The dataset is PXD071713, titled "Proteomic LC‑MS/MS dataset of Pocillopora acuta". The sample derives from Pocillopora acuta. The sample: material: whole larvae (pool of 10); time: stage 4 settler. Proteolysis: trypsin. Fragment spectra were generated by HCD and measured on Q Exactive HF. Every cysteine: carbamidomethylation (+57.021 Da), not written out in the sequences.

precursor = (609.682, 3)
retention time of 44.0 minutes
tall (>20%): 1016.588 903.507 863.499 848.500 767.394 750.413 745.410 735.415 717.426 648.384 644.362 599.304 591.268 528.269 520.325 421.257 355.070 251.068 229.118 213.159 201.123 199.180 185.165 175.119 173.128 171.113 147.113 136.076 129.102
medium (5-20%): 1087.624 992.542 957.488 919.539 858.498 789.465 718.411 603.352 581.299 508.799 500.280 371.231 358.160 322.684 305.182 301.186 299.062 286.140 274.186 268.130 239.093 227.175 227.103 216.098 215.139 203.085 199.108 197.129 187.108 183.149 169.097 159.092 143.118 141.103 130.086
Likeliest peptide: VIPTSLEAPALSQVFVR (99%)
Calculated monoisotopic mass: 1826.0302 Da
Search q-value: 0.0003
Protein match: MAGUK p55 subfamily member 6-like (PMEA_00026945, A0AAU9XPY9)
Interpreted peaks: 735.415: y6 | 185.165: a2 | 1016.588: y9 | 599.304: int. PTSLEA | 750.413: y14-H2O++ | 175.119: y1 | 520.325: y4 | 421.257: y3 | 848.500: y7 | 648.384: y5 | 213.159: b2 | 528.269: int. PTSLE | 1087.624: y10 | 919.539: y8 | 508.799: y9++ | 268.130: int. PTS-H2O | 286.140: int. PTS | 274.186: y2